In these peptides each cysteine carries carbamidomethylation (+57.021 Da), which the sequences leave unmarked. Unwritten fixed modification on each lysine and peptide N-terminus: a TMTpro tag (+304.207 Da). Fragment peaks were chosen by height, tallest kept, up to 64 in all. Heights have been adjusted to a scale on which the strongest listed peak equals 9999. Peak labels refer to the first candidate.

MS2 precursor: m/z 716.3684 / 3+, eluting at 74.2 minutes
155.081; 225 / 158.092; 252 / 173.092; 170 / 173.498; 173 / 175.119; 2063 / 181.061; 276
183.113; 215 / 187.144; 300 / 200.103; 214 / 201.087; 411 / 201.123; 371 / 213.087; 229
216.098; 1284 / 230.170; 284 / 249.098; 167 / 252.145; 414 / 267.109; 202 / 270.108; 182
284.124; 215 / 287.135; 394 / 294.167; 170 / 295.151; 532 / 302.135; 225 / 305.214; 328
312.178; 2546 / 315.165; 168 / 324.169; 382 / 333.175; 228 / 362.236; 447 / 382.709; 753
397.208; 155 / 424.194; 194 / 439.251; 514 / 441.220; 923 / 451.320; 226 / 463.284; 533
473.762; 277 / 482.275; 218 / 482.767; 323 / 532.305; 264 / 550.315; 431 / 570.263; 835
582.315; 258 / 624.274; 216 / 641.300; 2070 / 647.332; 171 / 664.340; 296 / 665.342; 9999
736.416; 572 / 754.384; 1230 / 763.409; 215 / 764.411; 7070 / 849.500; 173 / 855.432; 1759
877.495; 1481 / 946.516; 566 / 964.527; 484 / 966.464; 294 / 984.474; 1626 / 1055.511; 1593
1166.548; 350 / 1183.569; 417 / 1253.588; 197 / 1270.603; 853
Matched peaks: y1 +R = 175.119, y2 +H = 312.178, y3 +E = 441.220, y4 +E = 570.263, y5 +A = 641.300, y6 +L = 754.384, y7 +T = 855.432, y8 +E = 984.474, y9 +A = 1055.511, y10 +Q = 1183.569, y11 +S = 1270.603, b1 +G = 362.236, b2 +T = 463.284, b3 +S = 550.315, b4 +D = 665.342, b5 +V = 764.411, b6 +L = 877.495, b7 +S = 964.527, y1-NH3 = 158.092, y2-H2O = 294.167, y2-NH3 = 295.151, y3-NH3 = 424.194, y5-NH3 = 624.274, y8-H2O = 966.464, y10-NH3 = 1166.548, b3-H2O = 532.305, b4-H2O = 647.332, b7-H2O = 946.516, a5 = 736.416, a6 = 849.500, internal-AE-CO = 173.092, internal-LS-H2O = 183.113, internal-QA = 200.103, internal-AE = 201.087, internal-LS = 201.123, internal-SQ = 216.098, internal-EH-H2O = 249.098, internal-EH = 267.109, internal-SDV-H2O = 284.124, internal-SQA = 287.135, internal-SDV = 302.135, whole tag = 305.214
Candidates, best first:
1) GTSDVLSQAETLAEEHR (prob. 0.99)
Chemical formula: C83[13C]7H148N24[15N]2O34 | Monoisotopic mass: 2146.0827 Da | Precursor mass error: +0.3 ppm | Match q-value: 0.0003 | Precursor neutral mass: 2146.083 Da

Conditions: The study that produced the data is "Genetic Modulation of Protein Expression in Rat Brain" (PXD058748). Taxon: Rattus norvegicus. Sample conditions: material: whole brain. The peptides result from digestion with trypsin. MS instrument: Orbitrap Fusion | fragmentation: HCD.